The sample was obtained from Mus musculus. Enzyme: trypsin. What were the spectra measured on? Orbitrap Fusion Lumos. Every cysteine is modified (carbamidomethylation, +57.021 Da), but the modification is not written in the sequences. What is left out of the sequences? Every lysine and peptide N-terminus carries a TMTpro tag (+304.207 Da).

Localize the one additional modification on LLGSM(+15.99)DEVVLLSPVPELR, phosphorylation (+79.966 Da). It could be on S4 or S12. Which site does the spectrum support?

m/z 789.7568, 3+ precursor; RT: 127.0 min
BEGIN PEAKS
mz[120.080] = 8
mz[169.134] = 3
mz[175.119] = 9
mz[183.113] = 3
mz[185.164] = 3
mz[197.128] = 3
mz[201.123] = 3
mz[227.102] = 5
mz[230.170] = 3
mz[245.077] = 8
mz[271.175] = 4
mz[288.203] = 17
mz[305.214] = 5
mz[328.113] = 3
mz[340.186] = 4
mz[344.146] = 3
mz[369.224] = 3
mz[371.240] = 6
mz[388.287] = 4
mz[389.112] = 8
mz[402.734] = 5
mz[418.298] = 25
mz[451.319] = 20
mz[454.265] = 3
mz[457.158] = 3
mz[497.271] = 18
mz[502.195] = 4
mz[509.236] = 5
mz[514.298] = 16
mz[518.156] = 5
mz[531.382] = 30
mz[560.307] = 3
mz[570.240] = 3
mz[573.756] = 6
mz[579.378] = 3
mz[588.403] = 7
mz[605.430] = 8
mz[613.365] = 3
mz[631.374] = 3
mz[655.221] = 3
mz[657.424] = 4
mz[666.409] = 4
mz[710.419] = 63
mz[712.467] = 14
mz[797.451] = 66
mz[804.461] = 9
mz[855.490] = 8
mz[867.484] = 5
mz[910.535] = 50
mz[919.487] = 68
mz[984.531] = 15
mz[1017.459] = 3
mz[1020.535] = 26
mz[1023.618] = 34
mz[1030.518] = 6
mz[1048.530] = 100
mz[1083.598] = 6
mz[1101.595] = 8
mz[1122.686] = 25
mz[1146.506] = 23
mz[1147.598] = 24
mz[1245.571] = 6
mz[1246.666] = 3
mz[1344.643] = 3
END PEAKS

The site is S4, that is, LLGS(+79.97)M(+15.99)DEVVLLSPVPELR. y7 at 797.451, y8 at 910.535 and y9 at 1023.618 can be matched with the modification on S4, but not with it on S12.

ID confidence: 0.99
Explained peaks:
- 169.134: PV-CO internal
- 175.119: y1
- 183.113: LS-H2O internal
- 197.128: PV internal
- 201.123: LS internal
- 227.102: PE internal
- 245.077: DE internal
- 271.175: y2-NH3
- 288.203: y2
- 305.214: intact tag
- 340.186: PEL internal
- 344.146: DEV internal
- 418.298: b1
- 497.271: y4-NH3
- 514.298: y4
- 531.382: b2
- 588.403: b3
- 613.365: y5
- 657.424: b4-H3PO4
- 710.419: y6
- 797.451: y7
- 804.461: b5-H3PO4
- 910.535: y8
- 919.487: b6-H3PO4
- 1017.459: b6
- 1023.618: y9
- 1048.530: b7-H3PO4
- 1122.686: y10
- 1146.506: b7
- 1147.598: b8-H3PO4
- 1245.571: b8
- 1246.666: b9-H3PO4
- 1344.643: b9